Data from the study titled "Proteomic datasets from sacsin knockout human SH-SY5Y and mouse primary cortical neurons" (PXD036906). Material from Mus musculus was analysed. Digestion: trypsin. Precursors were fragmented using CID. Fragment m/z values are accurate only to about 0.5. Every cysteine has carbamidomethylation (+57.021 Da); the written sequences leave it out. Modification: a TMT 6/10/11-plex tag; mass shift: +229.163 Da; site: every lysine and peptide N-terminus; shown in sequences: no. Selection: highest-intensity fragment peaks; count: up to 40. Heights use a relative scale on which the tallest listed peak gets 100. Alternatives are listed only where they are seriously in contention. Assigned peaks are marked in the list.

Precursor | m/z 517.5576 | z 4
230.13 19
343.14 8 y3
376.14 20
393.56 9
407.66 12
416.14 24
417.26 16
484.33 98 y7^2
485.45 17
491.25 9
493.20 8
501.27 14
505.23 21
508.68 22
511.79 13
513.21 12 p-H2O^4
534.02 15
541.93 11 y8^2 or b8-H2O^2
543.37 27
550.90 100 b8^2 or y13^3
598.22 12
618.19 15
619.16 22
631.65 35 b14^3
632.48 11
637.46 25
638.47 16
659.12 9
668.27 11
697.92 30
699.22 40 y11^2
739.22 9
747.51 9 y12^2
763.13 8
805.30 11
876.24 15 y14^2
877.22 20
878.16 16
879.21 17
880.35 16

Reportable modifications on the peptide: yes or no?
No.

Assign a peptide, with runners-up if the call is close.
1. STRPNSLDIGKPPAR [0.99]

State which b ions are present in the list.
b14.

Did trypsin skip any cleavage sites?
It has none.

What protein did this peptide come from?
DENN domain containing 4A (Dennd4a, E9Q8V6), residues 1075 to 1089.